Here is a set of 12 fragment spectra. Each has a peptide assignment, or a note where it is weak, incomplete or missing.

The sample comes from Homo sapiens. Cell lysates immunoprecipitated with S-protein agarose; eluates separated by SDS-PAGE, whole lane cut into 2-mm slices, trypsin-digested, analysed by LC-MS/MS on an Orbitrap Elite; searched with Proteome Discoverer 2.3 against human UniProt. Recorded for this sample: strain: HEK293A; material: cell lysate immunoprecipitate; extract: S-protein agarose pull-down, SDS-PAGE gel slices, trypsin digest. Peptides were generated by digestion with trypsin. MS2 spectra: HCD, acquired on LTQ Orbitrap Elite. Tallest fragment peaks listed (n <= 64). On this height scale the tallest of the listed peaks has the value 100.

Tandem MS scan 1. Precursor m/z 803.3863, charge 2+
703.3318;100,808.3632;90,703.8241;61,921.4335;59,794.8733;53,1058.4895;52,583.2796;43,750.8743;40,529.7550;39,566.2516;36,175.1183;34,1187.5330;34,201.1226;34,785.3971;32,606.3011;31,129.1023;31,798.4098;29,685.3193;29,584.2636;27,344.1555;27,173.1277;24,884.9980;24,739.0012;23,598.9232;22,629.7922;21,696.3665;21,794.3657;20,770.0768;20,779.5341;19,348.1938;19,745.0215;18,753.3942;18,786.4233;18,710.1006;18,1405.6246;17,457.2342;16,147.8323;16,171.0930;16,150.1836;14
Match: TVFAEHISDE[Methyl]C[Carbamidomethyl]KR
Estimated confidence: moderate, 70%
Also possible: TVFAEHISDEC[Carbamidomethyl]K[Methyl]R, very weak, 15%
Protein: Large ribosomal subunit protein uL3 (RPL3, P39023)
Fragment assignments for the leading candidate: y1 at 175.1183, y4 at 606.3011, y6 at 808.3632, y7 at 921.4335, y8 at 1058.4895, y8^2 at 529.7550, y9 at 1187.5330, y10^2 at 629.7922, y11^2 at 703.3318, b2 at 201.1226, b3 at 348.1938, b6 at 685.3193, b7 at 798.4098, a2 at 173.1277, precursor-NH3^2 at 794.8733

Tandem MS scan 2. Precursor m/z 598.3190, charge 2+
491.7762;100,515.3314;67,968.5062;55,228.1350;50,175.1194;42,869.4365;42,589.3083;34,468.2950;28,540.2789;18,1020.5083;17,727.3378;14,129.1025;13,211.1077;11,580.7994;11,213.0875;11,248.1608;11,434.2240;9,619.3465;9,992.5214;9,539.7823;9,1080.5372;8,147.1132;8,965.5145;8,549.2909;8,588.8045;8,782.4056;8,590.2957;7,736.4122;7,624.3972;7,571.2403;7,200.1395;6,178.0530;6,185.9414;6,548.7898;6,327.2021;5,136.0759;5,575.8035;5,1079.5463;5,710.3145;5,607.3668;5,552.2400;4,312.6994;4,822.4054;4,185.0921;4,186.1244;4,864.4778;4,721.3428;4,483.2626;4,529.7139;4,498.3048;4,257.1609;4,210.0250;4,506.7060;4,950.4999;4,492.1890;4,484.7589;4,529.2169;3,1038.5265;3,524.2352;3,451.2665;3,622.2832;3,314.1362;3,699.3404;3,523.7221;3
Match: VQVSYK[Carbamidomethyl]GETK
Estimated confidence: moderate, 70%
Fragment assignments: y1 at 147.1132, y2 at 248.1608, y4 at 434.2240, y5 at 619.3465, y6 at 782.4056, y7 at 869.4365, y8 at 968.5062, y8^2 at 484.7589, y9^2 at 548.7898, b2 at 228.1350, b3 at 327.2021, y1-H2O at 129.1025, y8-H2O at 950.4999, y9-NH3 at 1079.5463, y9-H2O^2 at 539.7823, y9-NH3^2 at 540.2789, b2-NH3 at 211.1077, a2 at 200.1395, imm(Y) at 136.0759

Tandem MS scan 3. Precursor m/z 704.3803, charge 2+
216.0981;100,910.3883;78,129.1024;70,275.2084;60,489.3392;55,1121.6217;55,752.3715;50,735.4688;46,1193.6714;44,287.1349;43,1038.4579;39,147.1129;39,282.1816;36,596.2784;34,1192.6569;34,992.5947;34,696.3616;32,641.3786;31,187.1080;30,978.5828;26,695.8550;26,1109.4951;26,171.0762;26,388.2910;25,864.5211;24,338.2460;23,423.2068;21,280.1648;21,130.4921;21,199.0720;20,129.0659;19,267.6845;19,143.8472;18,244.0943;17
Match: TNAE[Methyl]NEFVTIKK
Estimated confidence: weak, 50%
Also possible: TNAENE[Methyl]FVTIKK, very weak, 25%
Fragment assignments for the leading candidate: y1 at 147.1129, y2 at 275.2084, y3 at 388.2910, y4 at 489.3392, y7 at 864.5211, y9 at 1121.6217, y10 at 1192.6569, b2 at 216.0981, b3 at 287.1349, y1-H2O at 129.1024, b2-NH3 at 199.0720, int(NE) at 244.0943

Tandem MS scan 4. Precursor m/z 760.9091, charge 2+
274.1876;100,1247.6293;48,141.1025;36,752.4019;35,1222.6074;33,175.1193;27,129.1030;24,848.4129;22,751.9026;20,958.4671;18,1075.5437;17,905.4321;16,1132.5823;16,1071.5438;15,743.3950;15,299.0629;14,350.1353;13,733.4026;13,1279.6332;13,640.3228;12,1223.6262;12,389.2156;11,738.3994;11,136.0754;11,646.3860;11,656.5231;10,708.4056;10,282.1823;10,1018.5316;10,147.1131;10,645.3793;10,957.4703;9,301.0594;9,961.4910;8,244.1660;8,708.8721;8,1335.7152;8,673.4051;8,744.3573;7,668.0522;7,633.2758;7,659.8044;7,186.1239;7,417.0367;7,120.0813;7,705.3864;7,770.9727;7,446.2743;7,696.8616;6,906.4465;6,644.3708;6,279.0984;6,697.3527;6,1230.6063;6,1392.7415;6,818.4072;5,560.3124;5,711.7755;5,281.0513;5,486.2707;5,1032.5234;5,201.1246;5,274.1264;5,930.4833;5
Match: K[Carbamidomethyl]LFNLSKEDDVR
Estimated confidence: very weak, 20%
Also possible: [Carbamidomethyl]-KLFNLSKEDDVR, very weak, 5%
Fragment assignments for the leading candidate: y1 at 175.1193, y2 at 274.1876, y3 at 389.2156, y5 at 633.2758, y7 at 848.4129, y8 at 961.4910, y9 at 1075.5437, y10 at 1222.6074, y11 at 1335.7152, b3 at 446.2743, b4 at 560.3124, b5 at 673.4051, b9 at 1132.5823, b10 at 1247.6293, y6-NH3 at 744.3573, b2-NH3 at 282.1823, b10-NH3 at 1230.6063, precursor-H2O^2 at 751.9026, precursor-NH3^2 at 752.4019, int(LS) at 201.1246, imm(F) at 120.0813

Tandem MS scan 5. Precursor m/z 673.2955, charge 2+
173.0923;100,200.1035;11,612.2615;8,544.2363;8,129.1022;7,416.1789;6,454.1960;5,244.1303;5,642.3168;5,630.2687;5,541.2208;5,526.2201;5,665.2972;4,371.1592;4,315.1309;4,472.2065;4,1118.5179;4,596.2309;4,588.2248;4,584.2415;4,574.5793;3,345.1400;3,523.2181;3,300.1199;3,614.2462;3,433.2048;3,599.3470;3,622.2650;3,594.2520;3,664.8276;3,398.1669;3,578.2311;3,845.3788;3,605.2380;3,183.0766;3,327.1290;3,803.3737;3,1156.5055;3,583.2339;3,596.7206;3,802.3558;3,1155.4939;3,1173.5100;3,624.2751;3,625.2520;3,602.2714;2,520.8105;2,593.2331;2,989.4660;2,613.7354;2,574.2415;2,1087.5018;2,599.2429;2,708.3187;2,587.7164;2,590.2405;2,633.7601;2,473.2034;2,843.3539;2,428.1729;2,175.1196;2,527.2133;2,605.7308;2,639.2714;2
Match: AQDTQPSDATSAPG
Estimated confidence: very strong, 99%
Mods: none
Protein: Cyclic GMP-AMP synthase (CGAS, Q8N884)
Stretches of unproven order: A1-Q2, P6-D8, A9-S11, P13-G14
Fragment assignments: y2 at 173.0923, y3 at 244.1303, y9 at 802.3558, b2 at 200.1035, b3 at 315.1309, b4 at 416.1789, b5 at 544.2363, b8 at 843.3539, b12 at 1173.5100, b2-NH3 at 183.0766, b4-H2O at 398.1669, b5-NH3 at 527.2133, b12-H2O at 1155.4939, int(PSD) at 300.1199, int(QDT-H2O) at 327.1290, int(QDT) at 345.1400, int(PSDA) at 371.1592, int(PSDAT) at 472.2065, int(QDTQ) at 473.2034, b12-H2O M+1 at 1156.5055

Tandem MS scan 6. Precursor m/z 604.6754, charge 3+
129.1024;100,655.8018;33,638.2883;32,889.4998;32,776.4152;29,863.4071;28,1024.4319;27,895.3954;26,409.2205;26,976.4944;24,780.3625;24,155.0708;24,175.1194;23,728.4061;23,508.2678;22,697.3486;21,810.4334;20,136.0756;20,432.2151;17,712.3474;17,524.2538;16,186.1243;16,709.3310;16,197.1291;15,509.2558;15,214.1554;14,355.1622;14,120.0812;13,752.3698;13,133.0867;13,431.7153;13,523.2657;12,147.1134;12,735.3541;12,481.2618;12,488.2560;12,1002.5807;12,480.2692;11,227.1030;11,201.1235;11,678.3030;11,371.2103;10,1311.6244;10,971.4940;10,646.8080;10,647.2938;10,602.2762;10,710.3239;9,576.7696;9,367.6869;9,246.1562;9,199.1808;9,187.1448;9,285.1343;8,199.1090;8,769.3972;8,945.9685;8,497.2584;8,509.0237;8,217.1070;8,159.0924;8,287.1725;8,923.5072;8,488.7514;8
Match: DLKPQN[Deamidated]LLIDDKGTIK
Estimated confidence: weak, 50%
Also possible: DLKPQ[Deamidated]NLLIDDKGTIK, very weak, 35%
Protein: Cyclin-dependent kinase 1 (CDK1, P06493)
Fragment assignments for the leading candidate: y1 at 147.1134, y7 at 776.4152, y8 at 889.4998, y9 at 1002.5807, y13^2 at 728.4061, b6 at 697.3486, b7 at 810.4334, b8 at 923.5072, y1-H2O at 129.1024, a2 at 201.1235

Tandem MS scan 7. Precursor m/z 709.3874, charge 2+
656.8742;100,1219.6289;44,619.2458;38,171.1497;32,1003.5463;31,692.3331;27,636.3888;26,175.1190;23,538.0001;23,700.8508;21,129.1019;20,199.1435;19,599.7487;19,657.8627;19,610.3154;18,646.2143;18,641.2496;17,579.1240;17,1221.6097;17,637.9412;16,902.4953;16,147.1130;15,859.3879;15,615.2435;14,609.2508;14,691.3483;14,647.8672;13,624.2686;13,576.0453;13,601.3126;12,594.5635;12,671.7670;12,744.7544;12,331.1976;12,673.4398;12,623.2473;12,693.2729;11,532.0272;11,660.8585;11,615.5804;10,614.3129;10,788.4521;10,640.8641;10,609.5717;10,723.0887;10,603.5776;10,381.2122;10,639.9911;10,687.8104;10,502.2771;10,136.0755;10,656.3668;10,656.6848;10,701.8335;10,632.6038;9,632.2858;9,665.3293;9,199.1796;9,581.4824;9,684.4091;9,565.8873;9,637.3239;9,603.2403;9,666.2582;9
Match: VVSETNDTK[Carbamidomethyl]VLR
Estimated confidence: moderate, 70%
Fragment assignments: y1 at 175.1190, y5 at 673.4398, y6 at 788.4521, y7 at 902.4953, y8 at 1003.5463, y8^2 at 502.2771, y10 at 1219.6289, y10^2 at 610.3154, b2 at 199.1435, y10-H2O^2 at 601.3126, a2 at 171.1497

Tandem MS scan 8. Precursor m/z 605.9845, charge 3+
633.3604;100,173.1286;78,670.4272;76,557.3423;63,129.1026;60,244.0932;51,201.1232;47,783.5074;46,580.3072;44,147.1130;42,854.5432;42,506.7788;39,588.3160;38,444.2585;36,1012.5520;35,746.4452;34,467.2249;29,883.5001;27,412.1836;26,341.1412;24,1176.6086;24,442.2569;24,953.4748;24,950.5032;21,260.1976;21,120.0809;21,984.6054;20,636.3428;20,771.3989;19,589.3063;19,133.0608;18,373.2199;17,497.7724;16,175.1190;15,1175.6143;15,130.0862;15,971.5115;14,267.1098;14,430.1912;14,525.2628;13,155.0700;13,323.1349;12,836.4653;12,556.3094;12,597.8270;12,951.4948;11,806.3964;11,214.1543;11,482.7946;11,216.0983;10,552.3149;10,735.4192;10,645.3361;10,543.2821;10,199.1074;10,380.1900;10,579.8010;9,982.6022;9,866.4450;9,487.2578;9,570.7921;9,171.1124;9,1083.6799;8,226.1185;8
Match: NQ[Deamidated]VALNPQNTVFDAKR
Estimated confidence: weak, 60%
Also possible: N[Deamidated]QVALNPQNTVFDAKR, weak, 40%
Protein: Heat shock 70 kDa protein 1A (HSPA1A, P0DMV8)
Fragment assignments for the leading candidate: y1 at 175.1190, y5 at 636.3428, y6 at 735.4192, y7 at 836.4653, y8 at 950.5032, y10 at 1175.6143, y10^2 at 588.3160, y11^2 at 645.3361, b2 at 244.0932, b8 at 866.4450, y10-NH3^2 at 579.8010, a2 at 216.0983, imm(F) at 120.0809

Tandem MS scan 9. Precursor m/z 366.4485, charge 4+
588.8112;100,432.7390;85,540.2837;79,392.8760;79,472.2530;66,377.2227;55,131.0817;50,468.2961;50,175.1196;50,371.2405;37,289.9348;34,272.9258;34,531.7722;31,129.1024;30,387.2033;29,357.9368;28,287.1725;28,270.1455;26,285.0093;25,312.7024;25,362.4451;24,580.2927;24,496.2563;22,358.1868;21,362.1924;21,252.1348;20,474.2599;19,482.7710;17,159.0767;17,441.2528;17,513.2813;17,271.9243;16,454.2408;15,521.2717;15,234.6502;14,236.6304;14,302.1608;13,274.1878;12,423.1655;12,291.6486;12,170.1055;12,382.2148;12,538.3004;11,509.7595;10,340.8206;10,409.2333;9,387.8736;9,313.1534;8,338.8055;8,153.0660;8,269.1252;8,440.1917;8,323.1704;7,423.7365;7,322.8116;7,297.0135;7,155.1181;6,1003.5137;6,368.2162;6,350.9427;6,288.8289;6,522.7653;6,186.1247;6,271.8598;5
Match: KSAPDT[Dehydrated]QERPPVR
Estimated confidence: strong, 85%
Mods: dehydration on T6
Protein: Cyclic GMP-AMP synthase (CGAS, Q8N884)
Stretches of unproven order: K1-A3
Fragment assignments: y1 at 175.1196, y2 at 274.1878, y3 at 371.2405, y3^2 at 186.1247, y4 at 468.2961, y4^2 at 234.6502, y5^2 at 312.7024, y6^2 at 377.2227, y7^2 at 441.2528, y8^2 at 482.7710, y9^2 at 540.2837, y10^2 at 588.8112, y10^3 at 392.8760, b3 at 287.1725, b6^2 at 291.6486, y6-H2O^2 at 368.2162, y7-NH3^2 at 432.7390, y8-NH3^2 at 474.2599, y9-NH3^2 at 531.7722, y10-NH3^2 at 580.2927, b3-NH3 at 270.1455, precursor-NH3^4 at 362.1924, int(SA-CO) at 131.0817, int(SA) at 159.0767, precursor-NH3^4 M+1 at 362.4451

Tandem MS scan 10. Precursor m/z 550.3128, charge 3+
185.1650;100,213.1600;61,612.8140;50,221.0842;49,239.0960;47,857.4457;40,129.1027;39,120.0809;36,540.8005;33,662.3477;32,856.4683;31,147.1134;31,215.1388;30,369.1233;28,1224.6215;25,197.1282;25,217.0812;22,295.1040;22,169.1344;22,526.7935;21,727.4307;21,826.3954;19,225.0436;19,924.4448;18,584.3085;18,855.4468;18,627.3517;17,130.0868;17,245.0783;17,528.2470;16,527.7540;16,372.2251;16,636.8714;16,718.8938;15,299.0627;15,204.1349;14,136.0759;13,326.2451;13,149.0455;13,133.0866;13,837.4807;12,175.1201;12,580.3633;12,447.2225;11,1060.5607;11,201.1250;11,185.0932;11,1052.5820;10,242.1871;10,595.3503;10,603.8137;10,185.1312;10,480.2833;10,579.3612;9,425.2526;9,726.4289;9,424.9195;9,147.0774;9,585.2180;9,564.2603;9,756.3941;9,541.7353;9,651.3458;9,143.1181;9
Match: LVLVGDGGTGK[Carbamidomethyl]TTFVK
Estimated confidence: moderate, 75%
Fragment assignments: y1 at 147.1134, y3^2 at 197.1282, y5 at 595.3503, y7 at 837.4807, y10 at 1052.5820, y10^2 at 526.7935, y11^2 at 584.3085, y12 at 1224.6215, y12^2 at 612.8140, y13^2 at 662.3477, y14^2 at 718.8938, b2 at 213.1600, b3 at 326.2451, y1-H2O at 129.1027, y1-NH3 at 130.0868, y12-H2O^2 at 603.8137, b6-H2O at 579.3612, a2 at 185.1650, imm(F) at 120.0809

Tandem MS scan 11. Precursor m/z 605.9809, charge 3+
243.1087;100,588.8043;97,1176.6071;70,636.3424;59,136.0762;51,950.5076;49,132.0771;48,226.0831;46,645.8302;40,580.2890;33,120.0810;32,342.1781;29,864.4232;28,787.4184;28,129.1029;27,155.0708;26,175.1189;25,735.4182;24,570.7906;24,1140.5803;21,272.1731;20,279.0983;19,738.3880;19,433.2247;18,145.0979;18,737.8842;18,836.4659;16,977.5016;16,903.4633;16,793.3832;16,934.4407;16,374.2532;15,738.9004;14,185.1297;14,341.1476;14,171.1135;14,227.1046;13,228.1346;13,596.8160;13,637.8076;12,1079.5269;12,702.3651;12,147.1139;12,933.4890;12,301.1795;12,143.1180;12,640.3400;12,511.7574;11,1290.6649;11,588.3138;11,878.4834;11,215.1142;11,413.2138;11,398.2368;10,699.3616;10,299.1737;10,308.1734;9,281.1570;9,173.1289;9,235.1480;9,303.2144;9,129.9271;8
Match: NQVALNPQ[Deamidated]NTVFDAKR
Estimated confidence: strong, 95%
Mods: deamidation on Q8
Protein: Heat shock 70 kDa protein 1A (HSPA1A, P0DMV8)
Stretches of unproven order: N1-Q2, P7-Q8, F12-D13
Fragment assignments: y1 at 175.1189, y2 at 303.2144, y3 at 374.2532, y5 at 636.3424, y6 at 735.4182, y7 at 836.4659, y8 at 950.5076, y10 at 1176.6071, y10^2 at 588.8043, y11 at 1290.6649, y11^2 at 645.8302, y12^2 at 702.3651, y13^2 at 737.8842, y14^2 at 787.4184, b2 at 243.1087, b3 at 342.1781, b4 at 413.2138, b6 at 640.3400, y8-NH3 at 933.4890, y10-NH3^2 at 580.2890, b2-NH3 at 226.0831, a2 at 215.1142, int(VA-CO) at 143.1180, int(VA) at 171.1135, int(AL) at 185.1297, int(PQ[Deamidated]) at 227.1046, int(QV) at 228.1346, int(QVA) at 299.1737, int(NPQ[Deamidated]) at 341.1476, int(VALN) at 398.2368, imm(F) at 120.0810, y13^2 M+1 at 738.3880

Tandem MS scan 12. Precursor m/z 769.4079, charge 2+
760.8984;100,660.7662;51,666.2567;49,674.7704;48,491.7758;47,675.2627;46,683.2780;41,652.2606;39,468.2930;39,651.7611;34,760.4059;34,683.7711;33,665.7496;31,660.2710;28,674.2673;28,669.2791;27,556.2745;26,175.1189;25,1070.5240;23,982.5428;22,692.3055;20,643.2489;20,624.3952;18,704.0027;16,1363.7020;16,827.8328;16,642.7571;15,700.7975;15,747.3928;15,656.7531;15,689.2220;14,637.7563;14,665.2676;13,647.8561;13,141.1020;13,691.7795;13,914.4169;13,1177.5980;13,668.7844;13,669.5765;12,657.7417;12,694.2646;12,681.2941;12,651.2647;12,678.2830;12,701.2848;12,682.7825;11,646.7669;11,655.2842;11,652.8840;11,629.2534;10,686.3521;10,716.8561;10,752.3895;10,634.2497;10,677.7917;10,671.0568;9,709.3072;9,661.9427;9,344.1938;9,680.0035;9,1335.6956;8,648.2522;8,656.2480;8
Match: K[Carbamidomethyl]SAPDTQERPPVR
Estimated confidence: very weak, 35%
Fragment assignments: y1 at 175.1189, y4 at 468.2930, y5 at 624.3952, y8 at 982.5428, y8^2 at 491.7758, b3 at 344.1938, b5 at 556.2745, b8 at 914.4169, b9 at 1070.5240, b12 at 1363.7020, y10-NH3 at 1177.5980, a12 at 1335.6956, precursor-H2O^2 at 760.4059, precursor-NH3^2 at 760.8984